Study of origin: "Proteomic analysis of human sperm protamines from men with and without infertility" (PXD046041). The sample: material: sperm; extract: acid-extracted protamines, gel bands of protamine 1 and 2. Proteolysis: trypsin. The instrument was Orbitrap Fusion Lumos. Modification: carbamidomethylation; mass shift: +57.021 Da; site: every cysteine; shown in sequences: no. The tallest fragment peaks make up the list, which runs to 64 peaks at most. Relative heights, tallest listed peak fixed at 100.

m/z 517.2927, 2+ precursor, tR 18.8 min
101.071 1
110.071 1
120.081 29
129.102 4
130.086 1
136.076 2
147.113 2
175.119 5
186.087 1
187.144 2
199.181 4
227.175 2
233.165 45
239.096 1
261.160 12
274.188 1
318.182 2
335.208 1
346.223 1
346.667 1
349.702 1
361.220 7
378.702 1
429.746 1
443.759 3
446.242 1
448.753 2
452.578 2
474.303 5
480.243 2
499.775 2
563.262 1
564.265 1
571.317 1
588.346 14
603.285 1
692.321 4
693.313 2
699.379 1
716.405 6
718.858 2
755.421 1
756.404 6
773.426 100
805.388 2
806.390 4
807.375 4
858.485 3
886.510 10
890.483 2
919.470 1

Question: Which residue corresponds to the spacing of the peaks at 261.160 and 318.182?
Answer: With a residue mass of 57.021, glycine (G) matches the gap of 57.022.

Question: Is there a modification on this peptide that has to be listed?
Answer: No.

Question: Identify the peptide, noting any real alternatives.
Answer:
* FLGQNLSVR (99%)

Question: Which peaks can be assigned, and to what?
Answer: 175.119 -> y1+ +R | 274.188 -> y2+ +V | 361.220 -> y3+ +S | 474.303 -> y4+ +L | 588.346 -> y5+ +N | 716.405 -> y6+ +Q | 773.426 -> y7+ +G | 886.510 -> y8+ +L | 443.759 -> y8++ | 261.160 -> b2+ +FL | 318.182 -> b3+ +G | 446.242 -> b4+ +Q | 571.317 -> y5-NH3+ | 699.379 -> y6-NH3+ | 349.702 -> y6-H2O++ | 755.421 -> y7-H2O+ | 756.404 -> y7-NH3+ | 378.702 -> y7-NH3++ | 233.165 -> a2+ | 186.087 -> internal GQ | 101.071 -> Imm-Q | 120.081 -> Imm-F